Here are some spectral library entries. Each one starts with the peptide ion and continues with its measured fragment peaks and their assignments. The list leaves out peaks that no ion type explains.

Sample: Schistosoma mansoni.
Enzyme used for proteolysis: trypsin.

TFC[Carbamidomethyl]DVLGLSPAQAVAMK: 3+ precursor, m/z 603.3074
129.102 <0.39> [y1-H2O]
130.086 <0.17> [y1-NH3]
133.043 <0.10> [immonium C(cam)]
147.113 <0.26> [y1]
221.128 <0.60> [a2]
242.150 <0.11> [AVA internal]
249.123 <0.16> [b2]
271.140 <0.09> [AQA internal]
278.152 <0.14> [y2]
297.155 <0.34> [PAQ internal]
349.190 <0.23> [y3]
368.191 <0.38> [PAQA internal]
370.208 <0.09> [AQAV internal]
375.132 <0.33> [C[Carbamidomethyl]DV internal]
423.132 <0.17> [FC[Carbamidomethyl]D internal]
448.258 <0.21> [y4]
467.261 <0.15> [y14^3+]
519.297 <0.23> [y5]
524.180 <0.15> [b4]
538.298 <0.19> [PAQAVA internal]
623.248 <0.10> [b5]
630.322 <0.14> [y6-NH3]
647.355 <0.20> [y6]
718.393 <0.40> [y7]
793.347 <0.11> [b7]
815.443 <1.00> [y8]
902.471 <0.19> [y9]
Probability correct: 99%